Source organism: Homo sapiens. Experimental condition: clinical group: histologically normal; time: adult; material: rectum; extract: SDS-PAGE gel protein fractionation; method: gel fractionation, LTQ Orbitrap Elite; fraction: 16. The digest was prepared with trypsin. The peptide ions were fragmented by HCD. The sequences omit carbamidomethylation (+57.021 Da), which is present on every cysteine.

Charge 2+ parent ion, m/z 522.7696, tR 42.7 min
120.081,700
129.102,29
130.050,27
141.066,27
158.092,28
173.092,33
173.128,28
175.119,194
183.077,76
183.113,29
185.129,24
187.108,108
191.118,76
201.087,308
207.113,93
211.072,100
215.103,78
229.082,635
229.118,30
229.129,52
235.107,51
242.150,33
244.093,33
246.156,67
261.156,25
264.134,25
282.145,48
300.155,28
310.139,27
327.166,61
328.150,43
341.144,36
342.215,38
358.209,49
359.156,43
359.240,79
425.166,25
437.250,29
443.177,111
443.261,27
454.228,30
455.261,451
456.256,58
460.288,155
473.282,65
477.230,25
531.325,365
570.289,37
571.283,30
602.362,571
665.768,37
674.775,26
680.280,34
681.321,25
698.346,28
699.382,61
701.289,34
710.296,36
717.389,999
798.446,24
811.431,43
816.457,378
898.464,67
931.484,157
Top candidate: (ac)-ADVDAATLAR
Match confidence: 99%
Next best: n/a
Modified residues: acetylation on the N-terminus
Formula: C43H73N13O17
Theoretical neutral mass: 1043.5247 Da
Mass error: -0.1 ppm
Backbone bonds with an ion: 9 of 9
Protein match: Desmin (DES, P17661)
Protein's organism: Homo sapiens
Stretches of unproven order: none
Fragment matches: y1-NH3 158.092, AT internal 173.092, y1 175.119, LA internal 185.129, DV-CO internal 187.108, a2 201.087, b2-H2O 211.072, DV internal 215.103, b2 229.082, y2-NH3 229.129, y2 246.156, a3 300.155, b3-H2O 310.139, b3 328.150, y3-NH3 342.215, DAAT internal 359.156, y3 359.240, b4-H2O 425.166, b4 443.177, y4-NH3 443.261, y4 460.288, y5 531.325, y6 602.362, y7-H2O 699.382, y7 717.389, y8-H2O 798.446, y8 816.457, y9 931.484